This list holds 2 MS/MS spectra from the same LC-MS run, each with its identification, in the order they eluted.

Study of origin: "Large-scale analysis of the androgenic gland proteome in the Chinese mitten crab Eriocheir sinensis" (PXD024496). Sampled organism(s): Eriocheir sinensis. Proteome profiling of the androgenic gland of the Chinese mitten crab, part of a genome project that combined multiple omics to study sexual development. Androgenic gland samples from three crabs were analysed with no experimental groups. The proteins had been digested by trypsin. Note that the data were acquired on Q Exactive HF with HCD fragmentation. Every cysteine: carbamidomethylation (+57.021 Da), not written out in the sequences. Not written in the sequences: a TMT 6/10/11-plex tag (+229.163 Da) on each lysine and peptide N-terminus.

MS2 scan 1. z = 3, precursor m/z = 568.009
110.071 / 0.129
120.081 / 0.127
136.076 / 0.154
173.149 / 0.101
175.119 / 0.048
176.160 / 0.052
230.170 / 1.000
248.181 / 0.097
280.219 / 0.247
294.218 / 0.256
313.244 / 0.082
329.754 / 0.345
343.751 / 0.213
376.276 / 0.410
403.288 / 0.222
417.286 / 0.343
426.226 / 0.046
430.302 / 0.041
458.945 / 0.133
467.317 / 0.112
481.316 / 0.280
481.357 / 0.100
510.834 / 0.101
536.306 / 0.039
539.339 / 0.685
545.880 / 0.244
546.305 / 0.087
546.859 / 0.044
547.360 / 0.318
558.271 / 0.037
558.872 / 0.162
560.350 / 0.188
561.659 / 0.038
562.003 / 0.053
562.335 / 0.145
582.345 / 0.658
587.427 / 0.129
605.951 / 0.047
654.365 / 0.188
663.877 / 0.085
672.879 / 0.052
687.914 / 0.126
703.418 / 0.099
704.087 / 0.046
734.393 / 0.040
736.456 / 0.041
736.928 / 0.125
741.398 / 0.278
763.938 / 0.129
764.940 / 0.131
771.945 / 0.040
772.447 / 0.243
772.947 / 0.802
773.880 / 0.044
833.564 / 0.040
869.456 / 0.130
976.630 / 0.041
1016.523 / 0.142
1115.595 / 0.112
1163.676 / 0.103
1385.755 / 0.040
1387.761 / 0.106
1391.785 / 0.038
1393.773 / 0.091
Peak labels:
376.28 y1
539.34 y2
654.37 y3
741.40 y4
869.46 y5
1016.52 y6
1115.60 y7
587.43 b1
294.22 b1++
343.75 b2++
833.56 b3
417.29 b3++
481.32 b4++
1163.68 b6
582.35 b6++
663.88 b7++
426.23 y5-H2O++
562.00 prec-H2O+++
562.34 prec-NH3+++
120.08 immonium F
136.08 immonium Y
230.17 whole tag
ID: KVFQSDYK
Est. probability: 0.98

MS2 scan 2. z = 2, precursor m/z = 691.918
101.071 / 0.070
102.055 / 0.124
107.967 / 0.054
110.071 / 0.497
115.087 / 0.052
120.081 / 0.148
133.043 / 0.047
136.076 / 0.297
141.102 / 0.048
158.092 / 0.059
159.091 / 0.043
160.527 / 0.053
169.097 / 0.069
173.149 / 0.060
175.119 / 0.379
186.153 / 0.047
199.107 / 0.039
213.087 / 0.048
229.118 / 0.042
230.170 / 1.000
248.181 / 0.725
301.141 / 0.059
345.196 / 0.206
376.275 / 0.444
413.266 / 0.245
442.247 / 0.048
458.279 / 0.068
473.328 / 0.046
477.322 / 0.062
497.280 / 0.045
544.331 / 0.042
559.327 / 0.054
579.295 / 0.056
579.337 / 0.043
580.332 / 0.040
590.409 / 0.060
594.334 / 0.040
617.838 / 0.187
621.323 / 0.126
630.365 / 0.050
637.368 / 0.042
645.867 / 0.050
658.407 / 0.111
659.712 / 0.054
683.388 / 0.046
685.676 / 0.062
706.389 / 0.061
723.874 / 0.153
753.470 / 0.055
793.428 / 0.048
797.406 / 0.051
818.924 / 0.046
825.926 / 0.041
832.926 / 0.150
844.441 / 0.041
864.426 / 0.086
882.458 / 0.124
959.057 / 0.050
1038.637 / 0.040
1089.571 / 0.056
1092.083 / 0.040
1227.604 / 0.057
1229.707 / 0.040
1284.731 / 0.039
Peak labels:
376.28 y1
477.32 y2
590.41 y3
753.47 y4
1038.64 y7
345.20 b1
458.28 b2
559.33 b3
630.37 b4
793.43 b5
136.08 immonium Y
230.17 whole tag
ID: DLTAYLTK
Est. probability: 0.90